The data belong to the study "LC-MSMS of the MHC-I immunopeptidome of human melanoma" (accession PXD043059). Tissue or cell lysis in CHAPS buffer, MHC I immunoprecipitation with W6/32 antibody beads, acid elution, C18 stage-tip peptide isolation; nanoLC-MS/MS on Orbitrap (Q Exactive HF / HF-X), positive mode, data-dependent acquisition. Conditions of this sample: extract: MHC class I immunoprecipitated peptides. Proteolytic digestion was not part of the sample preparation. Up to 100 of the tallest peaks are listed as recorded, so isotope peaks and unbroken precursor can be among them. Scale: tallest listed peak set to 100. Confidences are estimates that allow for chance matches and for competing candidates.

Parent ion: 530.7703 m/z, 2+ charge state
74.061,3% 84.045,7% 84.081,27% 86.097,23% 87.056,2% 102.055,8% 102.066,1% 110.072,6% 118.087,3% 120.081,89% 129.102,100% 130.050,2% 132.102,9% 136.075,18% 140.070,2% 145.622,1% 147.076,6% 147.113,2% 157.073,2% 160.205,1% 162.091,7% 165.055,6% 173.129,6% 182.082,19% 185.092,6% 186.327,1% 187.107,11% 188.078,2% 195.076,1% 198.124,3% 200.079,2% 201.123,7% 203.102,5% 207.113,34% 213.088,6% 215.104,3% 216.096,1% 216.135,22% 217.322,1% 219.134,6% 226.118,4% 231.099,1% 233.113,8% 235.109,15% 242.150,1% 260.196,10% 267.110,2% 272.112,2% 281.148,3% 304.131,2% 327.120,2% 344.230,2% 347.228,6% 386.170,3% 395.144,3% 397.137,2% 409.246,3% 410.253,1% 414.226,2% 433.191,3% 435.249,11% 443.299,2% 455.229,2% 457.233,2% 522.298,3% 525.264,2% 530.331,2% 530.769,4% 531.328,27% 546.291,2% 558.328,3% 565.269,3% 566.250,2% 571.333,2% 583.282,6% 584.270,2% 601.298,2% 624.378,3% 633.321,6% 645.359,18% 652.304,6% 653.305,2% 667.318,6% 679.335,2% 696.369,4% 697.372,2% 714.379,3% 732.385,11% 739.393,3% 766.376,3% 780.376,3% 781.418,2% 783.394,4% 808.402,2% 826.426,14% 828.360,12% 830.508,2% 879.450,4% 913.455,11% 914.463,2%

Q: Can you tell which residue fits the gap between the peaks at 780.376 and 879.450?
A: The distance between the peaks is 99.074, which fits the residue mass of valine (V), 99.068.

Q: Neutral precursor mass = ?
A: Neutral mass: 1059.526 Da; formula: (m/z − 1.00728) × 2.

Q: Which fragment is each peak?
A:
182.08  y1 +Y
281.15  y2 +V
409.25  y3 +K
624.38  y5 +SK
739.39  y6 +D
826.43  y7 +S
913.46  y8 +S
457.23  y8(2+)
235.11  b2 +FS
652.30  b6
780.38  b7 +K
879.45  b8 +V
808.40  y7-H2O
304.13  b3-H2O
207.11  a2
530.77  prec(2+)
344.23  int. SKK
443.30  int. SKKV
84.08  Imm-K-NH3
120.08  Imm-F
136.08  Imm-Y
653.31  b6 isotope
914.46  y8 isotope

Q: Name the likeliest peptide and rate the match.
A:
1) FSSDSKKVY (99%)

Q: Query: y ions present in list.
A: y1, y2, y3, y5, y6, y7 and y8.

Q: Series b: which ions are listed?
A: b2, b6, b7 and b8.

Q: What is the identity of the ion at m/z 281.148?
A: You are looking at y2 at m/z 281.148, which corresponds to the last 2 residues (VY), charge 1+.